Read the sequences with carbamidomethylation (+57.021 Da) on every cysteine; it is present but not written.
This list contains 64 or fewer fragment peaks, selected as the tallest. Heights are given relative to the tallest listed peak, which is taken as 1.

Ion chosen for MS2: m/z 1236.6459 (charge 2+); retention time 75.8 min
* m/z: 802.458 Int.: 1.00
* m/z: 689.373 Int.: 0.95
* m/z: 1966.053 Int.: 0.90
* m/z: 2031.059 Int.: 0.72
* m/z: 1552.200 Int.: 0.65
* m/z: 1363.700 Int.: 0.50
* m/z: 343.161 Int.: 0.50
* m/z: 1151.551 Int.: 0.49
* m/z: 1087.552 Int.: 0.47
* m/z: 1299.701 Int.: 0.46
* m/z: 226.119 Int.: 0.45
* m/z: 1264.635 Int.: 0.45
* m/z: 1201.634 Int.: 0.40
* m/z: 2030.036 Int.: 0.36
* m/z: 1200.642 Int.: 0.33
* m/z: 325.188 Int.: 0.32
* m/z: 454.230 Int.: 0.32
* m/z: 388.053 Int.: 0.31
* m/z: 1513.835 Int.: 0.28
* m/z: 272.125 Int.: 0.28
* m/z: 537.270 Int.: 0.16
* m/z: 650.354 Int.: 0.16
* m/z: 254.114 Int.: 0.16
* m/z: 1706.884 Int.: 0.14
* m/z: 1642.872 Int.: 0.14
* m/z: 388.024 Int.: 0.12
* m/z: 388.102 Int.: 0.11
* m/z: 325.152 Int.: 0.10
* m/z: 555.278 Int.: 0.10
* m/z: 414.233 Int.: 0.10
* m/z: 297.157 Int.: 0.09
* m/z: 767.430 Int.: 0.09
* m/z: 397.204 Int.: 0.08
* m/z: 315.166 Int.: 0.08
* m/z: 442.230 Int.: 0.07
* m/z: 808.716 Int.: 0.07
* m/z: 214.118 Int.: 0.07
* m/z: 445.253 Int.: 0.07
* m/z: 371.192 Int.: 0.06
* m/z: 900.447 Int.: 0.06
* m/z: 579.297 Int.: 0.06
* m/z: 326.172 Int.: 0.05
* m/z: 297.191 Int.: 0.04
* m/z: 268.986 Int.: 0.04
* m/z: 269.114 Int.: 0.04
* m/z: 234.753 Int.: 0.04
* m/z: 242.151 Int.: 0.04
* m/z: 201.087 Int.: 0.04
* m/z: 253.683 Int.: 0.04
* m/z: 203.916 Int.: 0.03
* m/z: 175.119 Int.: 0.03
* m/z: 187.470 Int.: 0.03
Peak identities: y1 at 175.119; b2 at 201.087; internal-AAA at 214.118; internal-PQ at 226.119; internal-AAV at 242.151; b3-18 at 254.114; b3 at 272.125; a4 at 315.166; b4-18 at 325.152; internal-VPQ at 325.188; internal-DLP at 326.172; b4 at 343.161; a5 at 414.233; b5 at 442.230; y4 at 445.253; internal-PQVE at 454.230; internal-PQVET at 555.278; y6 at 689.373; y7 at 802.458; y10-64 at 1087.552; y10 at 1151.551; y11-64 at 1200.642; y11 at 1264.635; y12-64 at 1299.701; y12 at 1363.700; y14-64 at 1513.835; y15-64 at 1642.872; y15 at 1706.884; y18 at 2031.059
ID: EAAAVPQVETIVLSM(+15.99)DLPFAQAR [secure]
Mods: oxidation on M15; Formula: C109H178N28O35S; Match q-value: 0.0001; Observed mass: 2471.277 Da; Stretches of unproven order: E1-A2, P6-V8, E9-I11, S14-D16, P18-F19, A20-A22

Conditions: The sample: organism: Treponema phagedenis; material: cell pellet. The protein sample was treated with trypsin for digestion. The mass spectrometer used for acquisition was Q Exactive.